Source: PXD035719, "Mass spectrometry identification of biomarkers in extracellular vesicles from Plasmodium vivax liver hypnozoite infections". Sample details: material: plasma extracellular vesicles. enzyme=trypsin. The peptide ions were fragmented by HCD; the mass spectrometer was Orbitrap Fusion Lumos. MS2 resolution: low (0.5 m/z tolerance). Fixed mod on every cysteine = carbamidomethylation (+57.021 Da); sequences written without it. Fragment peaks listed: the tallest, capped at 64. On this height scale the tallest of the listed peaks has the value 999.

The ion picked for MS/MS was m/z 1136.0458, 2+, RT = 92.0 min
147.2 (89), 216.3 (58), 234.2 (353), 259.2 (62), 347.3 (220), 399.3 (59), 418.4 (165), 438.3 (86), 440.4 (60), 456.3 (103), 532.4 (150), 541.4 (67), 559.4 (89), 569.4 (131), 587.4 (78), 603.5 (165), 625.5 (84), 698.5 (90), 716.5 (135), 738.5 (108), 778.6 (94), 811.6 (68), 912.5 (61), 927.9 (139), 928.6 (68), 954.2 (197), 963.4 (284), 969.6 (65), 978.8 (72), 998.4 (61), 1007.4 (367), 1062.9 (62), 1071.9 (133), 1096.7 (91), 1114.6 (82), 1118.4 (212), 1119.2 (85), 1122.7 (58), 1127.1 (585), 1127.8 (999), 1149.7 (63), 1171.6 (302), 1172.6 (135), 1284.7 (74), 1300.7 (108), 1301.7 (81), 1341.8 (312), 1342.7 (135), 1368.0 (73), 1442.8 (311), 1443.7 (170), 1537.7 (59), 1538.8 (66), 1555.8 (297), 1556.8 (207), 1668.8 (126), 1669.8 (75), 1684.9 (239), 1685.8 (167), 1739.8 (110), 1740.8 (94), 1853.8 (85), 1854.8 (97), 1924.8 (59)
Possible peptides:
1. EEGTGIELTGIGSCEIANALSK + a sodium ion in place of a proton (+21.982 Da) (site open)	0.90
Measured neutral mass: 2270.077 Da
Annotated peaks: {"y1": 147.2, "y2": 234.2, "y3": 347.3, "y4": 418.4, "y5": 532.4, "y6": 603.5, "y7": 716.5, "y10": 1114.6, "y11": 1171.6, "y12": 1284.7, "y13": 1341.8, "y14": 1442.8, "y15++": 778.6, "y16": 1684.9, "y19++": 978.8, "y20++": 1007.4, "y21++": 1071.9, "b2": 259.2, "b6": 587.4, "b16": 1668.8, "b17": 1739.8, "b18": 1853.8, "b19": 1924.8, "y2-H2O": 216.3, "y10-H2O": 1096.7, "b4-H2O": 399.3, "b5-H2O": 456.3, "b6-H2O": 569.4, "b8-H2O": 811.6, "b9-H2O": 912.5, "b15-H2O": 1537.7, "a6": 559.4, "b7-H2O or y7-H2O": 698.5, "b15 or y15": 1555.8, "p-H2O++": 1127.1, "y11 isotope": 1172.6, "y13 isotope": 1342.7, "y14 isotope": 1443.7, "b16 isotope": 1669.8, "y16 isotope": 1685.8, "b17 isotope": 1740.8, "b18 isotope": 1854.8}